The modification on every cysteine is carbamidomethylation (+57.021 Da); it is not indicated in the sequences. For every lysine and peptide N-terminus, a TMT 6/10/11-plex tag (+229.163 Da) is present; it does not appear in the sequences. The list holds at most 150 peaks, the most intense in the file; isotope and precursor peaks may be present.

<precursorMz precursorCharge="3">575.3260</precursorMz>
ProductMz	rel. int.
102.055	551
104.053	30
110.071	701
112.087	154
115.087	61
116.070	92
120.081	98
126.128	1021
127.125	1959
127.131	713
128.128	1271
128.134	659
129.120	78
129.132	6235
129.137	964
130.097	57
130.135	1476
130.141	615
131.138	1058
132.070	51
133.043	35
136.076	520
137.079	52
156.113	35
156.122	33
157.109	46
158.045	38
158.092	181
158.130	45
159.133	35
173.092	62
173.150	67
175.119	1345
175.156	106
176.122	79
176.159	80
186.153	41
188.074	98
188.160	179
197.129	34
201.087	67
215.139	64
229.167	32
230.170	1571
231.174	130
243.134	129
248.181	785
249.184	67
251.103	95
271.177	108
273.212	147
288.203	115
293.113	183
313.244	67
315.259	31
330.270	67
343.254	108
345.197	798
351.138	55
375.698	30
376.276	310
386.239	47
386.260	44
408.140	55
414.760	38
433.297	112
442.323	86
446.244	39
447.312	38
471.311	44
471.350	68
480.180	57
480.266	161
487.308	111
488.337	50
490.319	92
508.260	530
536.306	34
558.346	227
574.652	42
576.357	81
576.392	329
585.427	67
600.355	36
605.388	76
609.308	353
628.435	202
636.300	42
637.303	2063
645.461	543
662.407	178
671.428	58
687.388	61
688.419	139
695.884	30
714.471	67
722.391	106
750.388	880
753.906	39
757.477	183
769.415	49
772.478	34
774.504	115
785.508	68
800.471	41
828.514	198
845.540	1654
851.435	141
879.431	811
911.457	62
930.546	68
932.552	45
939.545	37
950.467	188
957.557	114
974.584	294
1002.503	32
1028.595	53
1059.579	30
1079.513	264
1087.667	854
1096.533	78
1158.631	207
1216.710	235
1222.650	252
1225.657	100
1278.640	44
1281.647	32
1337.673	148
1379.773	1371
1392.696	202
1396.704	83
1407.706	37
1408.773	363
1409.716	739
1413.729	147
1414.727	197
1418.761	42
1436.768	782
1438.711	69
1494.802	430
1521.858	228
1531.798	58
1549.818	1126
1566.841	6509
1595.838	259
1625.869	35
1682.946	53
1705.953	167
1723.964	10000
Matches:
* DYELEAEKLR [0.99]
Chemical formula: C71[13C]8H128N16[15N]2O24
Precursor mass error: +0.2 ppm
Cleavages seen: 9 of 9
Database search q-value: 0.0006
Measured neutral mass: 1722.956 Da
Stretches of unproven order: none
Fragment assignments: 102.055 = E immonium | 112.087 = R-NH3 immonium | 126.128 = reporter ion | 127.125 = reporter ion | 127.131 = reporter ion | 128.128 = reporter ion | 128.134 = reporter ion | 129.132 = reporter ion | 129.137 = reporter ion | 130.135 = reporter ion | 130.141 = reporter ion | 131.138 = reporter ion | 136.076 = Y immonium | 137.079 = Y immonium M+1 | 157.109 = y1-H2O | 158.092 = y1-NH3 | 175.119 = y1 | 176.122 = y1 M+1 | 230.170 = tag ion | 231.174 = tag ion M+1 | 271.177 = y2-NH3 | 288.203 = y2 | 345.197 = b1 | 414.760 = y5-NH3²⁺ | 480.266 = a2 | 508.260 = b2 | 558.346 = internal-AEK | 609.308 = a3 | 628.435 = y3-NH3 | 637.303 = b3 | 645.461 = y3 | 671.428 = internal-AEKL | 687.388 = internal-EAEK | 722.391 = a4 | 750.388 = b4 | 757.477 = y4-NH3 | 774.504 = y4 | 828.514 = y5-NH3 | 845.540 = y5 | 851.435 = a5 | 879.431 = b5 | 950.467 = b6 | 957.557 = y6-NH3 | 974.584 = y6 | 1079.513 = b7 | 1087.667 = y7 | 1216.710 = y8 | 1379.773 = y9 | 1408.773 = a8 | 1418.761 = b8-H2O | 1436.768 = b8 | 1723.964 = precursor

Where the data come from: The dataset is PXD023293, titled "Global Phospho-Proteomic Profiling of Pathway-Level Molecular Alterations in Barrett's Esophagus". The sample material stems from Homo sapiens. Protease used: trypsin. Spectrometer: Q Exactive HF-X. Fragment m/z values are singly charged equivalents where a charge could be assigned, and as recorded otherwise.